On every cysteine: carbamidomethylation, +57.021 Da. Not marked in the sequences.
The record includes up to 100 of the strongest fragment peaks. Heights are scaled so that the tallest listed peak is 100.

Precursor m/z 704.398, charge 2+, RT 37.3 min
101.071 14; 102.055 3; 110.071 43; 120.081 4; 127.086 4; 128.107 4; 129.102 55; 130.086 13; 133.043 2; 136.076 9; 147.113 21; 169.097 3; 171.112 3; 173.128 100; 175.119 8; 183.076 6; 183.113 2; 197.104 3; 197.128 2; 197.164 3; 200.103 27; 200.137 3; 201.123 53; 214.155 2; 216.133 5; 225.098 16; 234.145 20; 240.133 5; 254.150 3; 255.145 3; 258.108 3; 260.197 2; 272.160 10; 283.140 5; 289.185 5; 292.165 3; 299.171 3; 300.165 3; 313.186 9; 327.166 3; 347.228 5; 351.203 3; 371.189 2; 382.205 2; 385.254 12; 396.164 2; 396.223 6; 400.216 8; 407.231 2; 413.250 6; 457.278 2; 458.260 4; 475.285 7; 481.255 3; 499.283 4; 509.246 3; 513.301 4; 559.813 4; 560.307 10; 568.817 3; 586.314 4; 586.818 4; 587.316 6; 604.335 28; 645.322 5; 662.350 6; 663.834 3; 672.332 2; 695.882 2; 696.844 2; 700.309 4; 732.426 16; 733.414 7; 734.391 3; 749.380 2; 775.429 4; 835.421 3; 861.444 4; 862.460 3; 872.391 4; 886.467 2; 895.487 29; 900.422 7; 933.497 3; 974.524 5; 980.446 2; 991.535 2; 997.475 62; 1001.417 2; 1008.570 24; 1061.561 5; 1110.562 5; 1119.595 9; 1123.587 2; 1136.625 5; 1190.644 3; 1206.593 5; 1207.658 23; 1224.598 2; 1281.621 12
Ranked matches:
1. TVAQLYKEQLSK (confident)
Mods: none; Chemical formula: C63H106N16O20; Calculated monoisotopic mass: 1406.7769 Da; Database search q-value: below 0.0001; Source protein: Myosin motor domain-containing protein (DPMN_026642, A0A9D4RDQ0); Protein positions: 545-556; Taxon: Dreissena polymorpha
Ions assigned:
147.113 → y(1)
234.145 → y(2)
347.228 → y(3)
475.285 → y(4)
604.335 → y(5)
732.426 → y(6)
895.487 → y(7)
1008.570 → y(8)
1136.625 → y(9)
568.817 → y(9)²⁺
1207.658 → y(10)
201.123 → b(2)
272.160 → b(3)
400.216 → b(4)
513.301 → b(5)
933.497 → b(8)
1061.561 → b(9)
129.102 → y(1)-H2O
130.086 → y(1)-NH3
216.133 → y(2)-H2O
457.278 → y(4)-H2O
458.260 → y(4)-NH3
586.314 → y(5)-H2O
991.535 → y(8)-NH3
1119.595 → y(9)-NH3
559.813 → y(9)-H2O²⁺
560.307 → y(9)-NH3²⁺
1190.644 → y(10)-NH3
183.113 → b(2)-H2O
254.150 → b(3)-H2O
382.205 → b(4)-H2O
173.128 → a(2)
695.882 → p-NH3²⁺
171.112 → int. VA
200.103 → int. AQ
258.108 → int. EQ
292.165 → int. YK
299.171 → int. VAQ
313.186 → int. AQL
371.189 → int. EQL
499.283 → int. KEQL
101.071 → Imm-Q
102.055 → Imm-E
136.076 → Imm-Y
Another precursor seems to contribute: HSGNITFDEM[+15.9949]IK (2+, m/z 704.33): b(2) 225.098, y(2) 260.197, b(4) 396.164, y(3) 407.231, b(5) 509.246, b(8) 872.391

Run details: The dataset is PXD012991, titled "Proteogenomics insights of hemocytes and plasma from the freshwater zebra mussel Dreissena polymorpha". The sample was sourced from Dreissena polymorpha. Protease: trypsin. MS instrument: Q Exactive.